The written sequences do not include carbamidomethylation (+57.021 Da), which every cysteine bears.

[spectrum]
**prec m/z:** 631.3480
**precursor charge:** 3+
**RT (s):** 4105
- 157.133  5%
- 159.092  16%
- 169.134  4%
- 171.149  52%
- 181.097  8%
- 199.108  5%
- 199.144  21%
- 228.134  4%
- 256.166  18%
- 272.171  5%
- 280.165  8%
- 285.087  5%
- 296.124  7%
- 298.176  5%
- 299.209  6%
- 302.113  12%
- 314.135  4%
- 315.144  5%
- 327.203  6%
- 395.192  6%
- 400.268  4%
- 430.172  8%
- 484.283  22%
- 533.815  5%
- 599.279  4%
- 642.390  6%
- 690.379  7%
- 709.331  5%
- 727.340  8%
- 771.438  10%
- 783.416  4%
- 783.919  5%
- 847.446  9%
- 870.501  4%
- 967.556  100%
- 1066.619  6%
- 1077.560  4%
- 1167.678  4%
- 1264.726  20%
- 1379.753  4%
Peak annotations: 272.171 is y2 +PR | 400.268 is y3 +K | 642.390 is y5 +EI | 771.438 is y6 +E | 870.501 is y7 +V | 967.556 is y8 +P | 484.283 is y8++ | 1066.619 is y9 +V | 533.815 is y9++ | 1167.678 is y10 +T | 1264.726 is y11 +P | 1379.753 is y12 +D | 690.379 is y12++ | 783.416 is y13++ +W | 847.446 is y15++ +GA | 199.144 is b2 +VV | 256.166 is b3 +G | 327.203 is b4 +A | 171.149 is a2 | 299.209 is a4 | 181.097 is int PT-H2O | 199.108 is int PT | 228.134 is int VGA | 280.165 is int PTV-H2O | 296.124 is int DPT-H2O | 298.176 is int PTV | 302.113 is int WD | 314.135 is int DPT | 315.144 is int GAW | 430.172 is int GAWD | 159.092 is imm(W) | 783.919 is y13++ 13C
Match: VVGAWDPTVPVEEIKPR, probability 99%
Mods: none; Formula: C87H138N22O25; Theoretical neutral mass: 1891.0203 Da; Explained intensity: 91%; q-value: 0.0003; Source protein: Glutathione peroxidase (Gpx7, A0A8I6ARN0); Position in protein: 154-170; Order not shown by the fragments: E13-I14, P16-R17

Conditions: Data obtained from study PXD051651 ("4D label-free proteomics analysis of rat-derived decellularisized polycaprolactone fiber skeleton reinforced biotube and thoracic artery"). Sampled organism(s): Rattus norvegicus. The study profiles the proteins in two decellularized rat-derived scaffolds to judge their capacity to induce vascular regeneration as vascular grafts. It compares a decellularized polycaprolactone fiber skeleton reinforced biotube with decellularized thoracic artery using label-free proteomics. The sample: material: decellularized polycaprolactone fiber reinforced biotube. Digestion was done with trypsin. The instrument was Orbitrap Fusion, and the fragmentation method was HCD.